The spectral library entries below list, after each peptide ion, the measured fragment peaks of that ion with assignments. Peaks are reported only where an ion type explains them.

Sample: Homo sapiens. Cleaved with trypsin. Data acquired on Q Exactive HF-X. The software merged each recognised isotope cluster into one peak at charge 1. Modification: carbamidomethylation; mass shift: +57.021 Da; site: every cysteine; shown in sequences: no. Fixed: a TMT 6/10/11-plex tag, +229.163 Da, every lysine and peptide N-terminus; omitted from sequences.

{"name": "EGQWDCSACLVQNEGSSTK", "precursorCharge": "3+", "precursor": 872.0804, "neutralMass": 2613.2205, "peaks": [[101.071, 8, "immonium Q"], [133.043, 41, "immonium C(cam)"], [226.082, 13, "internal NE-H2O"], [230.170, 51, "cleaved tag"], [243.109, 9, "internal QN"], [244.093, 10, "internal NE"], [246.127, 14, "internal CL-CO"], [274.122, 11, "internal CL"], [302.113, 11, "internal WD"], [359.212, 9, "b1"], [376.275, 49, "y1"], [477.323, 36, "y2"], [544.293, 52, "b3"], [564.355, 47, "y3"], [651.387, 24, "y4"], [708.409, 95, "y5"], [730.372, 40, "b4"], [819.441, 11, "y6-H2O"], [837.451, 33, "y6"], [845.399, 100, "b5"], [934.468, 8, "y7-NH3"], [951.494, 42, "y7"], [1005.429, 35, "b6"], [1061.542, 18, "y8-H2O"], [1062.527, 27, "y8-NH3"], [1064.468, 8, "a7"], [1074.450, 16, "b7-H2O"], [1079.553, 34, "y8"], [1092.461, 24, "b7"], [1135.504, 11, "a8"], [1145.487, 27, "b8-H2O"], [1163.498, 52, "b8"], [1178.620, 15, "y9"], [1295.534, 17, "a9"], [1323.528, 54, "b9"], [1408.619, 8, "a10"], [1436.612, 27, "b10"], [1535.680, 13, "b11"]]}
Assignment confidence: 99%